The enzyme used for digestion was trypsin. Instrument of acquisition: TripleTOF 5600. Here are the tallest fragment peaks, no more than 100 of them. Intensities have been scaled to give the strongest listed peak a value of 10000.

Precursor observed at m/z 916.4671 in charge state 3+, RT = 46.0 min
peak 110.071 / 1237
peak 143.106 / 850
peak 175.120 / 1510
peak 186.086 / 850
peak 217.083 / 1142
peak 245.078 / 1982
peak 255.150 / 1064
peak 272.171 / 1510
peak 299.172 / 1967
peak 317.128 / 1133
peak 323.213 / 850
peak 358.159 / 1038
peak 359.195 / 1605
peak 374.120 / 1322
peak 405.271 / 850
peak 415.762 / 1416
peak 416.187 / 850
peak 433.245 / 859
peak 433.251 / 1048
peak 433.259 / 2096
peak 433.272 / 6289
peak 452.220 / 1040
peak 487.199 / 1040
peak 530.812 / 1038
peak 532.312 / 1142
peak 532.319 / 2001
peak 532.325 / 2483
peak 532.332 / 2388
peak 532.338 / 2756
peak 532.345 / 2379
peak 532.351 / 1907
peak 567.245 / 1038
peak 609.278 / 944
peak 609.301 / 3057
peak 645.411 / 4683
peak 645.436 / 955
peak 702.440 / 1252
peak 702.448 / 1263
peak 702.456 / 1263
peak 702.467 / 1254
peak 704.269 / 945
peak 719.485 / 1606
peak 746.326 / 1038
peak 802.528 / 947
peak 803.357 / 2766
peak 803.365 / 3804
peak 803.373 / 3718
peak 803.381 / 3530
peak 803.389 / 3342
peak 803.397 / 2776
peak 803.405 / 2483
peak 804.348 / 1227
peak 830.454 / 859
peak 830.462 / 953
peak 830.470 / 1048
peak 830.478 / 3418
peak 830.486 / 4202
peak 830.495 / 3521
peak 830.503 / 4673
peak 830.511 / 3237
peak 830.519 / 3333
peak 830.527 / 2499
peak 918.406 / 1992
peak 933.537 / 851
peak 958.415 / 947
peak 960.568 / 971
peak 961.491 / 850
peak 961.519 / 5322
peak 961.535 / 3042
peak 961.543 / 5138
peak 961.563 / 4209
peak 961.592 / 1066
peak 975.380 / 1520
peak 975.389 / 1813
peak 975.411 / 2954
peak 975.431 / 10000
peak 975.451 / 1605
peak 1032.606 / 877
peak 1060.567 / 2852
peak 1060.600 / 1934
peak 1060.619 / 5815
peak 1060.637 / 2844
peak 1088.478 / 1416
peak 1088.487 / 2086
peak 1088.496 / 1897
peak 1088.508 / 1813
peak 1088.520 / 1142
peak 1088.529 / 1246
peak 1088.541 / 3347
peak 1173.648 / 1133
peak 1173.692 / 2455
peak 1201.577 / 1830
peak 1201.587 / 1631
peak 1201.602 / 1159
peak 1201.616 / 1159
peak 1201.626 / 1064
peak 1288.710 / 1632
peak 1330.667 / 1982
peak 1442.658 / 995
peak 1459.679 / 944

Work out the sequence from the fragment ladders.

From precursor m/z 916.4671 and charge 3+, the neutral mass comes to 2746.379 Da.

Here is the y series, read from the C-terminus and starting from water plus a proton (19.018):
y1 175.120: +156.102 = R
y2 272.171: +97.051 = P
y ion 609.301: +337.130 = an unread stretch
y ion 803.381: +194.080 = tentatively G + H, order unknown
y ion 918.406: +115.025 = D
y ion 975.431: +57.025 = G
y ion 1088.508: +113.077 = L/I
y ion 1201.602: +113.094 = L/I
y ion 1459.679: +258.077 = tentatively E + E
Remaining mass between the last y ion and MH+: 1287.71 = an unread stretch

b series, N-terminal residue first, counted from a proton (1.007):
b1 433.272: +432.265 = Q with the terminal +304.21
b2 532.338: +99.066 = V
b3 645.411: +113.073 = L/I
b4 702.448: +57.037 = G
b5 830.503: +128.055 = Q
b6 961.543: +131.040 = M
b7 1060.619: +99.076 = V
b8 1173.692: +113.073 = L/I
b9 1288.710: +115.018 = D

Combined: (+304.21)-QVLGQMVLD<gap 258.077>LLGD<gap 194.080><gap 337.130>PR. These steps give only the mass of each gap. Leu and Ile weigh the same, so both are written L.

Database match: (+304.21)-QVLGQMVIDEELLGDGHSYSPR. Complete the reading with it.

258.077: EE, 258.085 by calculation
194.080: GH, 194.080 by calculation
337.130: SYS, 337.127 by calculation
Total: 2746.390 Da calculated, 2746.379 Da from the precursor.

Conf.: secure
Peaks accounted for:
* 175.120 = y1 +R
* 272.171 = y2 +P
* 609.301 = y5 +SYS
* 803.381 = y7 +GH
* 918.406 = y8 +D
* 975.431 = y9 +G
* 1088.508 = y10 +L
* 1201.602 = y11 +L
* 1459.679 = y13 +EE
* 433.272 = b1 +(+304.21)-Q
* 532.338 = b2 +V
* 645.411 = b3 +L
* 702.448 = b4 +G
* 830.503 = b5 +Q
* 961.543 = b6 +M
* 1060.619 = b7 +V
* 1173.692 = b8 +I
* 1288.710 = b9 +D
* 255.150 = y2-NH3
* 958.415 = y9-NH3
* 1442.658 = y13-NH3
* 405.271 = a1
* 299.172 = int(LGQ)
* 317.128 = int(GQM)
* 358.159 = int(IDE)
* 374.120 = int(DEE)
* 110.071 = imm H